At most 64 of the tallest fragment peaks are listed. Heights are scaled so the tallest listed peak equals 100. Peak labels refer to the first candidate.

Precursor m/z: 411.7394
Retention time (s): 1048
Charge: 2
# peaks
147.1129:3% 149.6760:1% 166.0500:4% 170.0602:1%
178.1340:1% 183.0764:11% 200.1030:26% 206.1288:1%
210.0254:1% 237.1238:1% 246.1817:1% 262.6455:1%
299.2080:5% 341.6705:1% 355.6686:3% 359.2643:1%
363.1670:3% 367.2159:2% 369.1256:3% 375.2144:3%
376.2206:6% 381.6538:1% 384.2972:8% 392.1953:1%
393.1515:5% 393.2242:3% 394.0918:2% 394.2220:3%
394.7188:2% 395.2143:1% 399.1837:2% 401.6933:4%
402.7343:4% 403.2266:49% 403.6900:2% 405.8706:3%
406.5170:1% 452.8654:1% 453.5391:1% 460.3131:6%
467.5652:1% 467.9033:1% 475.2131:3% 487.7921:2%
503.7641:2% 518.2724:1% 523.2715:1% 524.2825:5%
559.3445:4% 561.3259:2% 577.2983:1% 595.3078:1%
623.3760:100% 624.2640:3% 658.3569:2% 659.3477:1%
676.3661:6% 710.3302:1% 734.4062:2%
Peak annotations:
147.1129: y1
246.1817: y2
359.2643: y3
460.3131: y4
623.3760: y5
376.2206: y6++
200.1030: b2
363.1670: b3
577.2983: b5
676.3661: b6
734.4062: y6-NH3
367.2159: y6-H2O++
183.0764: b2-NH3
658.3569: b6-H2O
402.7343: precursor-H2O++
403.2266: precursor-NH3++
Shortlist:
1) AQYTLVK (very strong, 99%)
Mods: none
Theoretical neutral mass: 821.4647 Da
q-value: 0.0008
Protein: ATP-dependent DNA helicase PcrA (pcrA, P64318)
Location: 227-233
Species: Staphylococcus aureus
Residues the ladder does not order: none

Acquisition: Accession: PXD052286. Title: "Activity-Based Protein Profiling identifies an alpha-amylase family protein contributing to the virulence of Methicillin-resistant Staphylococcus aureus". The sample originates from Staphylococcus aureus. The sample: strain: USA300 JE2; material: cells; medium: tryptic soy agar with 100 mM MgCl2; time: 24 h growth; extract: streptavidin enrichment of probe-labelled proteins. Proteins were cut into peptides with trypsin. Instrument: LTQ Orbitrap; fragmentation: CID.